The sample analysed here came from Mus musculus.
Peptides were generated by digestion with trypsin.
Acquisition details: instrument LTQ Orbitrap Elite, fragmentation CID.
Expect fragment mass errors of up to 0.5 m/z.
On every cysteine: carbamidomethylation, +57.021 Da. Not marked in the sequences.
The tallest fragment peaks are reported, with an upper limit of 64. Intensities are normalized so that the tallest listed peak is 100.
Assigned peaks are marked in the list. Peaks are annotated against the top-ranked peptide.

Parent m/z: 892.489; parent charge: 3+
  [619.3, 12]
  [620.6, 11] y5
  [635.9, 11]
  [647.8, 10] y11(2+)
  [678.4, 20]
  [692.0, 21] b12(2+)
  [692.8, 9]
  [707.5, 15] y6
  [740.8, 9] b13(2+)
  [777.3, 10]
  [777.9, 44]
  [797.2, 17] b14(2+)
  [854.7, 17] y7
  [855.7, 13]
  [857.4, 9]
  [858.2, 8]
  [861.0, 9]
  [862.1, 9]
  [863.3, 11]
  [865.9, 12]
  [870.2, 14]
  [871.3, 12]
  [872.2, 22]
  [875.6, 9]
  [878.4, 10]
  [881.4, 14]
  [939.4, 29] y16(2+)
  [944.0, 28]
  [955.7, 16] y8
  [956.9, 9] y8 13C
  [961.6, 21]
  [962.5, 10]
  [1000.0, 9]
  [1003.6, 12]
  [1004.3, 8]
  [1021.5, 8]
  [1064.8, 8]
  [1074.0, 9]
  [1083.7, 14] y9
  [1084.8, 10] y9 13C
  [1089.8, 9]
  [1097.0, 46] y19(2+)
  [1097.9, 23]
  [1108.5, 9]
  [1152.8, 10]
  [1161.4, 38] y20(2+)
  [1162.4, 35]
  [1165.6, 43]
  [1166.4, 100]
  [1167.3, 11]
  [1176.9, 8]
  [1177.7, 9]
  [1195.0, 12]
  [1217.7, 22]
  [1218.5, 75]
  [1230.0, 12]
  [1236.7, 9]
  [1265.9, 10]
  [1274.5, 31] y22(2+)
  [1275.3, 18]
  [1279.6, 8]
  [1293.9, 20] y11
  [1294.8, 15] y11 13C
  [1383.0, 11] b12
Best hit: KLLEGEESRINLPIQTFSALNFR
Chance of being right: 99%
Modified residues: none
Monoisotopic mass: 2674.4442 Da
Explained intensity: 30%
Bonds covered: 11 of 22
Protein: Desmin (Des, P31001)
Location: 406-428
Protein's organism: Mus musculus
Neutral mass: 2674.445 Da
Order taken from the database: G5-E7, S8-L12, A19-R23